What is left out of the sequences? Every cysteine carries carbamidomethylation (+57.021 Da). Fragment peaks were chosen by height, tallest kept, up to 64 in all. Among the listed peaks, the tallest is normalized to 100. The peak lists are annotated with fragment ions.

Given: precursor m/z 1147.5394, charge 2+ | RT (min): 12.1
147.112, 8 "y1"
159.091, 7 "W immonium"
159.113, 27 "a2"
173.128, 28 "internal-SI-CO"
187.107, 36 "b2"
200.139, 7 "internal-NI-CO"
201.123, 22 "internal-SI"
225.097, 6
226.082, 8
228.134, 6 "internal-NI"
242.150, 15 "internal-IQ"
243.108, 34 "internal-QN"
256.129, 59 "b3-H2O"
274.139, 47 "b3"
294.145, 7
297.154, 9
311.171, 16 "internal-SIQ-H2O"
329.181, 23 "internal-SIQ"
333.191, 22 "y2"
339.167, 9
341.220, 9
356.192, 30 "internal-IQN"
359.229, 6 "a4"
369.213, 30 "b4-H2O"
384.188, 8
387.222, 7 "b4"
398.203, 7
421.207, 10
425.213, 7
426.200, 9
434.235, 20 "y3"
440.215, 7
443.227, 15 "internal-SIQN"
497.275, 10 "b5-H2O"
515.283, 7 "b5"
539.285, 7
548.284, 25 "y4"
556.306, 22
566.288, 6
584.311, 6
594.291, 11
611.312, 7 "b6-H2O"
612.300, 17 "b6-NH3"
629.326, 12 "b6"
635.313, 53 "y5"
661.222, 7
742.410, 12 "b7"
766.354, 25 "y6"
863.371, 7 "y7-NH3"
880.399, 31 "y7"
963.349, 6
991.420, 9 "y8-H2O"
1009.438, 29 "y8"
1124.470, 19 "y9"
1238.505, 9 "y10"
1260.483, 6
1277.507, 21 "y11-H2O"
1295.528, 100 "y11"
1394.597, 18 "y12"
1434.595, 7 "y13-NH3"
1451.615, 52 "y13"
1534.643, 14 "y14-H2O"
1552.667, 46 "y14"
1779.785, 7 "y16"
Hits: {"SVSIQNITGVGNDENMSNTWK": "confident, 99%"}
Elemental formula: C95H152N28O36S | Observed mass: 2293.064 Da

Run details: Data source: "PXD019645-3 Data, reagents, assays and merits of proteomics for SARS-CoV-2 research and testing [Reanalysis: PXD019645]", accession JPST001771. The sample: material: cells. Protease: trypsin. The instrument was Orbitrap Fusion Lumos.